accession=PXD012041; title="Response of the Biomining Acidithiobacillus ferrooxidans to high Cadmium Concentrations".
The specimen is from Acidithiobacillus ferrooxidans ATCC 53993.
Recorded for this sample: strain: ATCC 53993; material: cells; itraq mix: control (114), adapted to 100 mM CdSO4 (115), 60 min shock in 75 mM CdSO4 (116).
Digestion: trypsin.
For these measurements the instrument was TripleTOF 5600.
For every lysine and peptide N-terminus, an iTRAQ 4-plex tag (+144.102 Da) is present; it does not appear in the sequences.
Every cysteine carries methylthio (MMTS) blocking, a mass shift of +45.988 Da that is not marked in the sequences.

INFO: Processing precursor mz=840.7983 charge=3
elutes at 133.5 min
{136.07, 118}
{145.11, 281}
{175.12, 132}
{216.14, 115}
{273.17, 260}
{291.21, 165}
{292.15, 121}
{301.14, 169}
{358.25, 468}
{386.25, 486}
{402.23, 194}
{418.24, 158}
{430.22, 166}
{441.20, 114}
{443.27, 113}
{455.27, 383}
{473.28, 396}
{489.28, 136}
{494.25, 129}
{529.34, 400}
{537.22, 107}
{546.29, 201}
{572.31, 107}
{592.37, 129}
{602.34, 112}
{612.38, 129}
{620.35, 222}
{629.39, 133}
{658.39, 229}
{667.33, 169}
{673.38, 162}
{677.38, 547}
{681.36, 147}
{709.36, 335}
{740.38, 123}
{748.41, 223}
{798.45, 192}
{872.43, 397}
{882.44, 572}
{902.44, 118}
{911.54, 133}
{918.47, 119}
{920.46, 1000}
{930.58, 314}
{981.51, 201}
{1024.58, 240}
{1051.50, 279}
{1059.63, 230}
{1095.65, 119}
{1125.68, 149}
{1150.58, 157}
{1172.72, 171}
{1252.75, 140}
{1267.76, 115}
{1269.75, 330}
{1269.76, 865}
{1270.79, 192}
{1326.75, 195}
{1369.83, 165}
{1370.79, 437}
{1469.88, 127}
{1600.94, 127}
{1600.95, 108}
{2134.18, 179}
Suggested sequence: AGISFGAGDMVTPLEKEGILAR (prob. 99%)
Theoretical neutral mass: 2519.3661 Da; Intensity explained: 56%; Bond coverage: 16 of 21; Organism: Acidithiobacillus ferrooxidans; Precursor neutral mass: 2519.373 Da; Residues whose order the peaks leave open: A1-G2, G8-D9, G18-A21
What each peak is:
145.11  whole tag
175.12  y1
273.17  b2
358.25  a3
386.25  b3
455.27  b4-18
473.28  b4
529.34  y5
602.34  b5-18
612.38  int PLEK
620.35  b5
658.39  y6
677.38  b6
748.41  b7
798.45  int PLEKEG
902.44  b9-18
920.46  b9
930.58  y7
1051.50  b10
1059.63  y8
1150.58  b11
1172.72  y9
1252.75  y10-17
1269.76  y10
1370.79  y11
1469.88  y12
1600.94  y13